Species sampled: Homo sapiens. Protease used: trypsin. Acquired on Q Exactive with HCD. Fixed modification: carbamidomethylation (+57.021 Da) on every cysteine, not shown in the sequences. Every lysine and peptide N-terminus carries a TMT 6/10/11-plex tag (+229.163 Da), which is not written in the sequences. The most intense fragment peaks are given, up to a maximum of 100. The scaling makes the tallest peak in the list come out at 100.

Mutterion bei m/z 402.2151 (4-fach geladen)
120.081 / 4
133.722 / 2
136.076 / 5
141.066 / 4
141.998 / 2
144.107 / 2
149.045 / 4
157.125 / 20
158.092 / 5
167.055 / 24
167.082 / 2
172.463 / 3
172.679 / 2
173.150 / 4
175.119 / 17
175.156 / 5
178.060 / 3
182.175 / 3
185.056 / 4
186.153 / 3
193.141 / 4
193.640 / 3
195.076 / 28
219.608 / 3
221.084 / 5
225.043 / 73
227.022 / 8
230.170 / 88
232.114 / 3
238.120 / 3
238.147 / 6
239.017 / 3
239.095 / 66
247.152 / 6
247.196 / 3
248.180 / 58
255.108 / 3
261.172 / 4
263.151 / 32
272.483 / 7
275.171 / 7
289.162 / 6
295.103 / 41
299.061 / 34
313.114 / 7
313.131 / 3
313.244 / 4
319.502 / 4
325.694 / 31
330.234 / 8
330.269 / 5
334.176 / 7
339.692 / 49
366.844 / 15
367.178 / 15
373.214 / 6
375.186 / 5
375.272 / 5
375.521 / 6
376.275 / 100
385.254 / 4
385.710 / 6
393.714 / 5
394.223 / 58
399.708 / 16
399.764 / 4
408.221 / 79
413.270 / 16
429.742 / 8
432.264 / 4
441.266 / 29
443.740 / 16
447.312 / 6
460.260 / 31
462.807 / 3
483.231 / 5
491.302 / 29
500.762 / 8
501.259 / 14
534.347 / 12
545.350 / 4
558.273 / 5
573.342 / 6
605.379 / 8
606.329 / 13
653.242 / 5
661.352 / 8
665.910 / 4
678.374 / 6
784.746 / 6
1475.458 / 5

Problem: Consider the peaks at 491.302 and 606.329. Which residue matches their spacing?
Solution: The distance between the peaks is 115.027, which fits the residue mass of aspartate (D), 115.027.

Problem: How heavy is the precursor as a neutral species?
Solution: It comes to 1604.831 Da, via (m/z − 1.00728) × 4.

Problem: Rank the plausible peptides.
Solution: RYEHANDDK
Conf.: secure, 99%

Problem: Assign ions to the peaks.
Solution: 136.08 (imm Y), 193.64 (b(1) 2+), 230.17 (intact tag), 272.48 (b(4) 3+), 275.17 (b(2) 2+), 334.18 (b(6) 3+), 339.69 (b(3) 2+), 376.28 (y(1)), 399.71 (b(4)-NH3 2+), 408.22 (b(4) 2+), 443.74 (b(5) 2+), 491.30 (y(2)), 500.76 (b(6) 2+), 558.27 (b(7) 2+), 606.33 (y(3)), 661.35 (b(3)-NH3), 678.37 (b(3))

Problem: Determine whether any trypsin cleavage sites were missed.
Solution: The enzyme failed to cut after R1, giving a count of 1.

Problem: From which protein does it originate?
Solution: Pyridoxal-dependent decarboxylase domain-containing protein 1 (PDXDC1, Q6P996), residues 524 to 532.